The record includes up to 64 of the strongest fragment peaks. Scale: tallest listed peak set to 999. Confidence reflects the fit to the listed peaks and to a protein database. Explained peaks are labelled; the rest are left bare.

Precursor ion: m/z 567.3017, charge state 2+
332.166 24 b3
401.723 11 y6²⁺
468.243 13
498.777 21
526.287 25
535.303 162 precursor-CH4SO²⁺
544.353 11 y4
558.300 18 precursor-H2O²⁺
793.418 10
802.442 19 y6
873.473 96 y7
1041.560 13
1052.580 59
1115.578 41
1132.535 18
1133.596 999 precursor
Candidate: M(+15.99)LAEELKQR (confidence 90%)
PTMs: oxidation on M1 | Monoisotopic mass: 1132.5910 Da | Mass error: -1.9 ppm | Intensity explained: 87%

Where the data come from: Proteolysis: trypsin. The measurements were made on timsTOF Pro.